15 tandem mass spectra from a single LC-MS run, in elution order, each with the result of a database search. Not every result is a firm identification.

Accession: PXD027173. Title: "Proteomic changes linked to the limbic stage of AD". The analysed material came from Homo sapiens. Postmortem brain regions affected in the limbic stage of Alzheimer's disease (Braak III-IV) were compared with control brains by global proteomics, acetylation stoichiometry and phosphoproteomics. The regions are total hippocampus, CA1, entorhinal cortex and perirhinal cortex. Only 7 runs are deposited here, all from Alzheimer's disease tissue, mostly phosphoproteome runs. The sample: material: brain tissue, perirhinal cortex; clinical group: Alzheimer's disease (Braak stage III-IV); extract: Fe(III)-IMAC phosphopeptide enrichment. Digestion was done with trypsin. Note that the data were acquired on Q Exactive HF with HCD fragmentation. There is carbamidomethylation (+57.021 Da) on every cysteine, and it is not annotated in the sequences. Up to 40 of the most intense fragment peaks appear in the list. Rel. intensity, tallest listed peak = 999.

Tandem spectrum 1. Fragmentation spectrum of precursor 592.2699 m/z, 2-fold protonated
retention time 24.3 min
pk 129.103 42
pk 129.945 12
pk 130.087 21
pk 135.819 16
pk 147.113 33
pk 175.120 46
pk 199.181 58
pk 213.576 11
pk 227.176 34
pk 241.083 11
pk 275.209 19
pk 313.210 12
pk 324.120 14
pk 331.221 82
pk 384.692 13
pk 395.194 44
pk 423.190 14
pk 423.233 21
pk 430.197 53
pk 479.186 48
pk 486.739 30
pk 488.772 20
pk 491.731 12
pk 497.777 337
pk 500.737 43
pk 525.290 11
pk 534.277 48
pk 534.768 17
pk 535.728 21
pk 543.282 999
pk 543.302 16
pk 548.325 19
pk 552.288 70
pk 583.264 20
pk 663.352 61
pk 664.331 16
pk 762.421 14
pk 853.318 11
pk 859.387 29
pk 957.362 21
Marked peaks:
m/z 175.120: y1
m/z 331.221: y2
m/z 543.302: y4
m/z 957.362: y7
m/z 479.186: y7²⁺
m/z 535.728: y8²⁺
m/z 227.176: b2
m/z 853.318: b7
m/z 313.210: y2-H2O
m/z 525.290: y4-H2O
m/z 859.387: y7-H3PO4
m/z 430.197: y7-H3PO4²⁺
m/z 486.739: y8-H3PO4²⁺
m/z 199.181: a2
m/z 543.282: precursor-H3PO4²⁺
m/z 583.264: precursor-H2O²⁺
Leading candidate: ILSCS[+79.9663]PDRR (prob. 0.90); alternatively ILS[+79.9663]CSPDRR (prob. 0.10)
These differ only in where the modification sits.

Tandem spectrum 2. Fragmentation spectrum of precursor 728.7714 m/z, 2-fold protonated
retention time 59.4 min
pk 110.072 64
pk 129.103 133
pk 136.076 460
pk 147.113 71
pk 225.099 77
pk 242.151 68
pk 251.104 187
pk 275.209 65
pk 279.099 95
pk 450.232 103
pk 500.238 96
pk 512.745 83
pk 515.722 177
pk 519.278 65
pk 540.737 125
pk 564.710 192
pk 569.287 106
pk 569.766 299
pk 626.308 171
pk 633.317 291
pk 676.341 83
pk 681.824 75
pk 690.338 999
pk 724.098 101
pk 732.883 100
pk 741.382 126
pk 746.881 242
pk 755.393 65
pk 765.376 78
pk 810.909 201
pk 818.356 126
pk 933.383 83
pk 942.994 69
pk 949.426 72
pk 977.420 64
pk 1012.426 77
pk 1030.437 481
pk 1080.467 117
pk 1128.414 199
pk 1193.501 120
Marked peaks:
m/z 450.232: y4
m/z 765.376: y7
m/z 279.099: b2
m/z 949.426: y9-H3PO4
m/z 1080.467: y10-H3PO4
m/z 540.737: y10-H3PO4²⁺
m/z 251.104: a2
m/z 136.076: immonium Y
Leading candidate: DYMS[+79.9663]DSEVSSTR (prob. 0.85)

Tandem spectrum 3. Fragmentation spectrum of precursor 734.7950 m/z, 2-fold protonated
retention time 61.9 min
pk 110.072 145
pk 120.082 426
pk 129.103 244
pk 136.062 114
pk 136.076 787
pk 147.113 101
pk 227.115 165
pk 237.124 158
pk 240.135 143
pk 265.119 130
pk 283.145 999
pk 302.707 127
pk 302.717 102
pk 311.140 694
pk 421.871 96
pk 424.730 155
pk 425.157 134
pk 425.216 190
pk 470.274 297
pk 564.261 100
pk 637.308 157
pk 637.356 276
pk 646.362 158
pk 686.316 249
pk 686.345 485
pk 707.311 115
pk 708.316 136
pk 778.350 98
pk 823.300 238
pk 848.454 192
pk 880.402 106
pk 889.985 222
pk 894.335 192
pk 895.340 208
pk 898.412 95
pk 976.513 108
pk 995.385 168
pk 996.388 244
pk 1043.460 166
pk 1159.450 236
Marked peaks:
m/z 227.115: y2
m/z 425.216: y4
m/z 823.300: y8
m/z 894.335: y9
m/z 995.385: y10
m/z 311.140: b2
m/z 283.145: a2
m/z 237.124: int(YT-CO)
m/z 265.119: int(YT)
m/z 110.072: immonium H
m/z 120.082: immonium F
m/z 136.076: immonium Y
m/z 895.340: y9 isotope
Leading candidate: FYYTAGSSS[+79.9663]PTHA (prob. 0.70); alternatively FYYTAGSS[+79.9663]SPTHA (prob. 0.15); alternatively FYYTAGS[+79.9663]SSPTHA (prob. 0.10)
These differ only in where the modification sits.

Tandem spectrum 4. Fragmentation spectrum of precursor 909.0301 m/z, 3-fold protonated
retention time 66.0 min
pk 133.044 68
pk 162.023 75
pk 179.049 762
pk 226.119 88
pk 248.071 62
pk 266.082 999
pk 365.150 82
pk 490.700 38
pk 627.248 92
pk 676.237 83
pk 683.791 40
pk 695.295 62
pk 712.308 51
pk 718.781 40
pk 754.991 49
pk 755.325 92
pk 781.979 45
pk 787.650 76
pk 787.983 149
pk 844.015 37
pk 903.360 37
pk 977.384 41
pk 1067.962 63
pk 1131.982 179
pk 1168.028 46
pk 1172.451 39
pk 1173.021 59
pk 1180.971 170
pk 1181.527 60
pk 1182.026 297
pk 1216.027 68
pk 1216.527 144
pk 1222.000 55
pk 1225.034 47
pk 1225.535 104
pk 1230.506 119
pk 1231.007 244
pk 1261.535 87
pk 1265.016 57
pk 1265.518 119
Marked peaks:
m/z 179.049: y1
m/z 266.082: y2
m/z 365.150: y3
m/z 977.384: y8
m/z 1261.535: y11
m/z 226.119: b2
m/z 695.295: b6
m/z 676.237: b12²⁺
m/z 1180.971: b21²⁺
m/z 1230.506: b22²⁺
m/z 248.071: y2-H2O
m/z 490.700: b9-H3PO4²⁺
m/z 627.248: b12-H3PO4²⁺
m/z 683.791: b13-H3PO4²⁺
m/z 712.308: b14-H3PO4²⁺
m/z 1131.982: b21-H3PO4²⁺
m/z 1172.451: b21-NH3²⁺
m/z 1181.527: b22-H3PO4²⁺
m/z 1222.000: b22-NH3²⁺
m/z 1225.034: b23-H3PO4²⁺
m/z 1265.016: b23-H2O²⁺
m/z 1265.518: b23-NH3²⁺
m/z 903.360: precursor-NH3³⁺
m/z 133.044: immonium C(cam)
m/z 1225.535: b23-H3PO4²⁺ isotope
m/z 1231.007: b22²⁺ isotope
Leading candidate: PQACTHS[+79.9663]ESSEGLGQVNHTMEVSC (prob. 0.45); alternatively PQACTHSES[+79.9663]SEGLGQVNHTMEVSC (prob. 0.35); alternatively PQACTHSESS[+79.9663]EGLGQVNHTMEVSC (prob. 0.05)
These differ only in where the modification sits.

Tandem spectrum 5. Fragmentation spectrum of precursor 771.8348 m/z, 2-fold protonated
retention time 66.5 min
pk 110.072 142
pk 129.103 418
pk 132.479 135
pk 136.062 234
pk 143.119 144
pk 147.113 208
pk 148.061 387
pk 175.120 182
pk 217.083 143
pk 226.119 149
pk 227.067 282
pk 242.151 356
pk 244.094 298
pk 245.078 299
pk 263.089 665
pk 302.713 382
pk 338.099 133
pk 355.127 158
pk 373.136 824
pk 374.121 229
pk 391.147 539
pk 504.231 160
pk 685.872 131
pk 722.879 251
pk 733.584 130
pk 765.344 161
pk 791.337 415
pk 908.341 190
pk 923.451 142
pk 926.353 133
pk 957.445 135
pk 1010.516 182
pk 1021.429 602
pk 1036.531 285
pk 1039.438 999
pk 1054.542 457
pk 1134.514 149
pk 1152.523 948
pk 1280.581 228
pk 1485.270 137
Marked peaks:
m/z 148.061: y1
m/z 263.089: y2
m/z 391.147: y3
m/z 504.231: y4
m/z 926.353: b8
m/z 1039.438: b9
m/z 1152.523: b10
m/z 1280.581: b11
m/z 245.078: y2-H2O
m/z 373.136: y3-H2O
m/z 374.121: y3-NH3
m/z 908.341: b8-H2O
m/z 1021.429: b9-H2O
m/z 1054.542: b10-H3PO4
m/z 1134.514: b10-H2O
m/z 217.083: int(ES)
m/z 242.151: int(IQ)
m/z 244.094: int(QD)
Leading candidate: KETS[+79.9663]PESSLIQDE (prob. 0.75); alternatively KET[+79.9663]SPESSLIQDE (prob. 0.05); alternatively KETSPES[+79.9663]SLIQDE (prob. 0.05)
These differ only in where the modification sits.

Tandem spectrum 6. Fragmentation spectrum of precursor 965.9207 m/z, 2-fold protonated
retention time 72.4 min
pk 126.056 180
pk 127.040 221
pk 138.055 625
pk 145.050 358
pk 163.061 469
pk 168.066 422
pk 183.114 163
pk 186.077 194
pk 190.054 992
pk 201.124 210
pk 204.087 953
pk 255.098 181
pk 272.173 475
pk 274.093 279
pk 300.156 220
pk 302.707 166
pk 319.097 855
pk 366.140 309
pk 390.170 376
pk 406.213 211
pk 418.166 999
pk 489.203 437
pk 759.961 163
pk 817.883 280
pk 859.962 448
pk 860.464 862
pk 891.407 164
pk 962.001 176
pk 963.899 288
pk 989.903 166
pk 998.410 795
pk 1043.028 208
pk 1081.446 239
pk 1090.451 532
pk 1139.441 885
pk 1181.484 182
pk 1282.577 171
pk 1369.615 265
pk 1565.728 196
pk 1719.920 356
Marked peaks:
m/z 406.213: y3
m/z 1282.577: y12
m/z 1369.615: y13
m/z 1565.728: y15
m/z 817.883: y16-H3PO4²⁺
Leading candidate: PTS[+79.9663]PVSTDSNMSAAVMQK (prob. 0.80)

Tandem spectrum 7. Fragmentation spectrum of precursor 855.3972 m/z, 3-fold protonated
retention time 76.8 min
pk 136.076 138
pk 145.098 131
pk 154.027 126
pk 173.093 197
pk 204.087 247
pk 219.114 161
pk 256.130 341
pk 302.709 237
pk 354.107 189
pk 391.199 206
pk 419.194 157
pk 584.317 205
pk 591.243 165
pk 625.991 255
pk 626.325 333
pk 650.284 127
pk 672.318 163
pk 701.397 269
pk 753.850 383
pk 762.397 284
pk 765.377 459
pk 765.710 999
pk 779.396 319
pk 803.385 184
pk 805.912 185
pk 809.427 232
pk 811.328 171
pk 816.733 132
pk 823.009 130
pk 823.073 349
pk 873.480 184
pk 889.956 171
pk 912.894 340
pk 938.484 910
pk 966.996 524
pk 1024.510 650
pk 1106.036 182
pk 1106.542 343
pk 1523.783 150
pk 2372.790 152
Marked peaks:
m/z 701.397: y6
m/z 873.480: y8
m/z 1523.783: y14
m/z 762.397: y14²⁺
m/z 805.912: y15²⁺
m/z 889.956: y17²⁺
m/z 938.484: y18²⁺
m/z 966.996: y19²⁺
m/z 1024.510: y20²⁺
m/z 1106.036: y21²⁺
m/z 173.093: b2
m/z 354.107: b3
m/z 256.130: b3-H3PO4
m/z 419.194: b4-H3PO4
m/z 591.243: b6-H3PO4
m/z 145.098: a2
m/z 136.076: immonium Y
m/z 1106.542: y21²⁺ isotope
Leading candidate: TAT[+79.9663]YN[+0.9840]GPPASPSLSHEATPLSQTR (prob. 0.90)

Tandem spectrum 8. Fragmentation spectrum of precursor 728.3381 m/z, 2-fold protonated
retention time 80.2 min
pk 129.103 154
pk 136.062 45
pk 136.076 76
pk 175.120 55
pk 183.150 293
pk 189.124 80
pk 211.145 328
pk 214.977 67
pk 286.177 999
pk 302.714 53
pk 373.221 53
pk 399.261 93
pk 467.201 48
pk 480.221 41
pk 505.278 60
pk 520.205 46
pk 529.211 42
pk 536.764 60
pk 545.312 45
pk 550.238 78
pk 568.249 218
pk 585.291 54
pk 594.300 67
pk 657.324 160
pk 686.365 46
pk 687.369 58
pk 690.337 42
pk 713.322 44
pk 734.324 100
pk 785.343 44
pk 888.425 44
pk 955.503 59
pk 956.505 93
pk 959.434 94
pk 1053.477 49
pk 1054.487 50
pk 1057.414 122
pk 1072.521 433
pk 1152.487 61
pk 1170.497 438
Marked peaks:
m/z 189.124: y2
m/z 286.177: y3
m/z 399.261: y4
m/z 888.425: y9
m/z 467.201: b5
m/z 568.249: b6
m/z 1057.414: b11
m/z 529.211: b11²⁺
m/z 1170.497: b12
m/z 550.238: b6-H2O
m/z 734.324: b8-H3PO4
m/z 959.434: b11-H3PO4
m/z 480.221: b11-H3PO4²⁺
m/z 520.205: b11-H2O²⁺
m/z 1072.521: b12-H3PO4
m/z 1152.487: b12-H2O
m/z 536.764: b12-H3PO4²⁺
m/z 585.291: b13-H3PO4²⁺
m/z 183.150: int(LP-CO)
m/z 211.145: int(LP)
Leading candidate: GSHGQTPS[+79.9663]PGALPLG (prob. 0.90)

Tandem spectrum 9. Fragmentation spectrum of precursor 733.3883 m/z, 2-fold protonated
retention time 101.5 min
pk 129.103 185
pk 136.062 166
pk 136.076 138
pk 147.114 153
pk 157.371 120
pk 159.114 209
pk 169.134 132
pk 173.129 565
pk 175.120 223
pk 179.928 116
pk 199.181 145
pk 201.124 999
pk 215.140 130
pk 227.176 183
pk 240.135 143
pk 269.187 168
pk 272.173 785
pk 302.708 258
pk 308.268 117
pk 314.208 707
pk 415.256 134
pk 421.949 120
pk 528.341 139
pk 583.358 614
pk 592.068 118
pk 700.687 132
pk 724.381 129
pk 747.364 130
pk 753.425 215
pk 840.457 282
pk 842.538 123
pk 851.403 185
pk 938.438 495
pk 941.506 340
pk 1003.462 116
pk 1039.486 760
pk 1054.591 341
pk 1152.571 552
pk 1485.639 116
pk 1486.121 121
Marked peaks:
m/z 175.120: y1
m/z 272.173: y2
m/z 583.358: y5
m/z 851.403: y7
m/z 938.438: y8
m/z 1039.486: y9
m/z 1152.571: y10
m/z 201.124: b2
m/z 314.208: b3
m/z 528.341: b5
m/z 753.425: y7-H3PO4
m/z 840.457: y8-H3PO4
m/z 941.506: y9-H3PO4
m/z 1054.591: y10-H3PO4
m/z 173.129: a2
m/z 724.381: precursor-H2O²⁺
m/z 199.181: int(LI-CO)
m/z 215.140: int(LT)
m/z 227.176: int(LI)
m/z 415.256: int(ILTS)
Leading candidate: SLILTSTS[+79.9663]PTLPR (prob. 0.85); alternatively SLILTST[+79.9663]SPTLPR (prob. 0.10)
These differ only in where the modification sits.

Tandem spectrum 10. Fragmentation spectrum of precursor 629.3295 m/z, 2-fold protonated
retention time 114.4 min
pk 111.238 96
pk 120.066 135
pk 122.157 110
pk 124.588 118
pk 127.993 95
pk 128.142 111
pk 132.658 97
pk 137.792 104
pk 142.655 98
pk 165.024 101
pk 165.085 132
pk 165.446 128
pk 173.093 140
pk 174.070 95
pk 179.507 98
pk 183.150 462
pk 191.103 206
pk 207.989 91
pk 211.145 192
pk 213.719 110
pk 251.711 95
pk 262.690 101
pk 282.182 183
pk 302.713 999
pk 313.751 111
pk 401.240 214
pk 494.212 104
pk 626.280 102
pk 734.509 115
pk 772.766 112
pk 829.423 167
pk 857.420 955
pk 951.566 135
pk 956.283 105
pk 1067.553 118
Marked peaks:
m/z 120.066: y1
m/z 191.103: y2
m/z 401.240: y4
m/z 211.145: b2
m/z 857.420: b8
m/z 1067.553: b10
m/z 173.093: y2-H2O
m/z 183.150: a2
m/z 829.423: a8
m/z 282.182: int(PIA)
Leading candidate: IPVPSS[+79.9663]PVPIAT (prob. 0.50); alternatively IPVPS[+79.9663]SPVPIAT (prob. 0.15)
These differ only in where the modification sits.

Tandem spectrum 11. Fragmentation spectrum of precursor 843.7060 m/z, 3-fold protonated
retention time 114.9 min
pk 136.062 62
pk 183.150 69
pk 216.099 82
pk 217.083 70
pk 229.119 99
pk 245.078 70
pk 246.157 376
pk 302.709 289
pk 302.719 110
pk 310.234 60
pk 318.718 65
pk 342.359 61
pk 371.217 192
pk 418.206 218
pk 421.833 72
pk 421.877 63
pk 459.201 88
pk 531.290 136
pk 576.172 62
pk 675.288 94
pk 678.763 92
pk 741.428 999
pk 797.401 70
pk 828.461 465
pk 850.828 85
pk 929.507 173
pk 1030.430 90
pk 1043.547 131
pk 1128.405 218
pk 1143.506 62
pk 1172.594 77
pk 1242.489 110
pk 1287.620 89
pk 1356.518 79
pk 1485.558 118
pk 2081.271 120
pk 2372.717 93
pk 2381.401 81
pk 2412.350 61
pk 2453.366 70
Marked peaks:
m/z 246.157: y2
m/z 418.206: y4
m/z 531.290: y5
m/z 741.428: y7
m/z 371.217: y7²⁺
m/z 828.461: y8
m/z 929.507: y9
m/z 1043.547: y10
m/z 1172.594: y11
m/z 1287.620: y12
m/z 459.201: b4
m/z 1128.405: b9
m/z 1356.518: b11
m/z 678.763: b11²⁺
m/z 1485.558: b12
m/z 850.828: b14²⁺
m/z 675.288: b6-H3PO4
m/z 1030.430: b9-H3PO4
m/z 1143.506: b10-H3PO4
m/z 216.099: int(NT)
m/z 217.083: int(DE-CO)
m/z 229.119: int(LD)
m/z 245.078: int(DE)
Leading candidate: ASYHFS[+79.9663]PEELDENTSPLLGDAR as its M+1 isotope (prob. 0.98)

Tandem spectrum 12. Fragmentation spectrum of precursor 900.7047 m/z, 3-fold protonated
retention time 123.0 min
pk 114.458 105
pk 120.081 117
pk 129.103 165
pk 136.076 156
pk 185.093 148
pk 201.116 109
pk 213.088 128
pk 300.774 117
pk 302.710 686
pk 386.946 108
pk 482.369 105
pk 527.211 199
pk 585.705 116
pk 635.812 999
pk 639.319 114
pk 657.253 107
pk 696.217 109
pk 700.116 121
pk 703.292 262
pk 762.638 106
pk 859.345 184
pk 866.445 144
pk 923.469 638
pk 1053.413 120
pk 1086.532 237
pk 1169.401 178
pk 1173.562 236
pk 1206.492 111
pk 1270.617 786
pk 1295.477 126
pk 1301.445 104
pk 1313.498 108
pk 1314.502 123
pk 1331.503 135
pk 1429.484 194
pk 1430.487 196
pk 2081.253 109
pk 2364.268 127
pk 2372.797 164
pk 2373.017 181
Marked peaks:
m/z 639.319: y5
m/z 866.445: y8
m/z 923.469: y9
m/z 1086.532: y10
m/z 1173.562: y11
m/z 1270.617: y12
m/z 635.812: y12²⁺
m/z 1169.401: b11
m/z 1429.484: b13
m/z 129.103: y1-H2O
m/z 859.345: b9-H3PO4
m/z 1331.503: b13-H3PO4
m/z 185.093: int(SP)
m/z 213.088: int(PD)
m/z 657.253: int(PDMEPS)
m/z 120.081: immonium F
m/z 136.076: immonium Y
m/z 1430.487: b13 isotope
Leading candidate: DS[+79.9663]EN[+0.9840]KGASSPDMEPSYGGGLFDMVK as its M+1 isotope (prob. 0.90)

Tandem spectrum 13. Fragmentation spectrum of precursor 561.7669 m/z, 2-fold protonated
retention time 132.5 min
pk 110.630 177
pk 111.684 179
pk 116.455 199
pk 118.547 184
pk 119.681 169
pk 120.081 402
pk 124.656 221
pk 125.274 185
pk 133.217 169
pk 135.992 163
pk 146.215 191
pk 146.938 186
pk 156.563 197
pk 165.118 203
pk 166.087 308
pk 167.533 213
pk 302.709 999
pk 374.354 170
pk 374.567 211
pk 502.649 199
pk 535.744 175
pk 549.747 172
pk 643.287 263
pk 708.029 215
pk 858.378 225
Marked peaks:
m/z 166.087: y1
m/z 643.287: b6
m/z 858.378: b8
m/z 120.081: immonium F
Leading candidate: APS[+79.9663]PPLSQVF (prob. 0.45); alternatively APSPPLS[+79.9663]QVF (prob. 0.10)
These differ only in where the modification sits.

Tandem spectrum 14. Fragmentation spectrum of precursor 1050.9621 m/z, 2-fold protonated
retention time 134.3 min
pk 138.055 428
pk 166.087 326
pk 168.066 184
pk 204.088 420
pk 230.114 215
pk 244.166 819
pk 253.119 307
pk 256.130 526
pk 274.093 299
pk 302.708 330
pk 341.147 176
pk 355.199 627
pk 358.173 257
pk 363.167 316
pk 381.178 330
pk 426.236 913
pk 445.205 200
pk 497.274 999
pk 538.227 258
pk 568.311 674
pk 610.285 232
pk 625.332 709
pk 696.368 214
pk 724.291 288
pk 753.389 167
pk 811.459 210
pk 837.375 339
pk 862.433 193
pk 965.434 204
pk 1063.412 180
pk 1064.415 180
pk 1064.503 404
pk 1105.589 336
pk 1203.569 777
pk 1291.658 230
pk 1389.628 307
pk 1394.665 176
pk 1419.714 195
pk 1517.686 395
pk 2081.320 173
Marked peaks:
m/z 166.087: y1
m/z 253.119: y2
m/z 381.178: y3
m/z 610.285: y5
m/z 1063.412: b10
m/z 363.167: y3-H2O
m/z 538.227: b6-H3PO4
m/z 724.291: b8-H3PO4
m/z 837.375: b9-H3PO4
m/z 965.434: b10-H3PO4
m/z 1064.503: b11-H3PO4
m/z 341.147: int(PDQ)
m/z 358.173: int(TQQ)
m/z 445.205: int(TQQS)
m/z 1064.415: b10 isotope
Leading candidate: AGS[+79.9663]PDQGELQVSELTQQSF (prob. 0.99)

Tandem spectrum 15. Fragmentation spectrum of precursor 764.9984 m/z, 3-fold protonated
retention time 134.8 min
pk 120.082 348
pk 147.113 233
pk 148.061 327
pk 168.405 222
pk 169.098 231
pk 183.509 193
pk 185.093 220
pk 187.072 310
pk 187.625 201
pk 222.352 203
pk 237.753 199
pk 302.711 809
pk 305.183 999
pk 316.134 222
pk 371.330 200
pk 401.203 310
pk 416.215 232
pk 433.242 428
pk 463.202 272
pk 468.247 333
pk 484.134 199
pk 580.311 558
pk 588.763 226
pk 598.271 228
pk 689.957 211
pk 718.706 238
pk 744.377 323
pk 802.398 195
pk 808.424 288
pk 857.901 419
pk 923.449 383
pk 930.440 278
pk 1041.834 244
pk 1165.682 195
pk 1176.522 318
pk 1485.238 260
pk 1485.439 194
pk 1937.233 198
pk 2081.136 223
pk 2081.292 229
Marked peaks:
m/z 147.113: y1
m/z 305.183: y3
m/z 433.242: y4
m/z 580.311: y5
m/z 808.424: y7
m/z 923.449: y8
m/z 185.093: b2
m/z 316.134: b3
m/z 463.202: b4
m/z 744.377: b7
m/z 930.440: b9
m/z 416.215: y4-NH3
m/z 169.098: int(PA)
m/z 187.072: int(GE)
m/z 468.247: int(PALGE)
m/z 120.082: immonium F
Leading candidate: SPMFPALGEAS[+79.9663]SDDDLFQSAK (prob. 0.65); alternatively SPMFPALGEASS[+79.9663]DDDLFQSAK (prob. 0.30)
These differ only in where the modification sits.